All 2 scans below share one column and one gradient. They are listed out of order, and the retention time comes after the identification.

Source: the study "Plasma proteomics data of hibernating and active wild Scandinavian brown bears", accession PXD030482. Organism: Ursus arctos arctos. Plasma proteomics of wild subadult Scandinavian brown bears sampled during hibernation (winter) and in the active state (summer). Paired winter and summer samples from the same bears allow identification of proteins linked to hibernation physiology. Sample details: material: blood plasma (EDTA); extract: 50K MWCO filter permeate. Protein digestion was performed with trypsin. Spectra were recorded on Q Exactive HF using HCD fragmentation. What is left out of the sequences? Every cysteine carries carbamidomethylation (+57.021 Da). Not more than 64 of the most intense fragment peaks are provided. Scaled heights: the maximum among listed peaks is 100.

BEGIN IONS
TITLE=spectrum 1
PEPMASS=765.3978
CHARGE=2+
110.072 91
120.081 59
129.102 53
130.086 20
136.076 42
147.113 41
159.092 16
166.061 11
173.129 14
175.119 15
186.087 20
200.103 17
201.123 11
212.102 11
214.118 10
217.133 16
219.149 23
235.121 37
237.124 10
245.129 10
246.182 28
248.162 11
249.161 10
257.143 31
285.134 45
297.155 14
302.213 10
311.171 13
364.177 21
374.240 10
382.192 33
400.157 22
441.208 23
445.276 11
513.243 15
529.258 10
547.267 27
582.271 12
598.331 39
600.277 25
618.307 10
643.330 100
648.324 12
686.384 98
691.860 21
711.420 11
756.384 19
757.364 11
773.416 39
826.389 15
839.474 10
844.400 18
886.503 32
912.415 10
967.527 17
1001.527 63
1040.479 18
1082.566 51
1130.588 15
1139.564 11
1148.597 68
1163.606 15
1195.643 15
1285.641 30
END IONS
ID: FPHFDLSPGSAQVK (confidence 0.90)
Fragment annotation: imm(H) (110.072), imm(F) (120.081), y1-H2O (129.102), y1-NH3 (130.086), y1 (147.113), LS-CO internal (173.129), AQ internal (200.103), LS internal (201.123), a2 (217.133), PH internal (235.121), b2 (245.129), y2 (246.182), HF internal (285.134), b3-H2O (364.177), y3 (374.240), b3 (382.192), PGSAQ internal (441.208), y4 (445.276), HFDL internal (513.243), b4 (529.258), y12(2+) (643.330), y7 (686.384), y13(2+) (691.860), parent-H2O(2+) (756.384), b6 (757.364), y8 (773.416), b7-H2O (826.389), b7 (844.400), y9 (886.503), y10 (1001.527), y11-H2O (1130.588), y11 (1148.597)
RT: 30.9 min

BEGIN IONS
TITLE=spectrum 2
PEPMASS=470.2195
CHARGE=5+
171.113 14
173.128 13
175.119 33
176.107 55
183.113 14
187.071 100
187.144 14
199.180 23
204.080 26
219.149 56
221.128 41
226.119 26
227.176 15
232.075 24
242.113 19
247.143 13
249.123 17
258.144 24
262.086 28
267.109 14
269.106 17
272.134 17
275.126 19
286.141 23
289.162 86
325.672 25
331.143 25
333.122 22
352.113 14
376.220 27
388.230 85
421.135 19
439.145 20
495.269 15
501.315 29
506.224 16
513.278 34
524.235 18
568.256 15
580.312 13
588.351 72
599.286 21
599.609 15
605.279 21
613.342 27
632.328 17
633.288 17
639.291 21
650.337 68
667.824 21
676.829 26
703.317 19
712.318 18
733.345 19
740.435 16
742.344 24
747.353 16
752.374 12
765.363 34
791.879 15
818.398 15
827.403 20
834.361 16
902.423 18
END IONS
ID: GEVFTCAVMHEALHN(deam)HHTQK (confidence 0.99)
Fragment annotation: b2 (187.071), a3 (258.144), b3 (286.141), y5(2+) (325.672), CAV internal (331.143), TCA internal (333.122), y3 (376.220), y4-H2O (495.269), y4 (513.278), y10-H2O(2+) (599.286), y15(3+) (605.279), y5-H2O (632.328), y5 (650.337), y11-H2O(2+) (667.824), y11(2+) (676.829), y12-H2O(2+) (733.345), y12(2+) (742.344), y6-H2O (747.353), y6 (765.363), y13(2+) (791.879), y14-H2O(2+) (818.398), y14(2+) (827.403), y7 (902.423)
RT: 26.2 min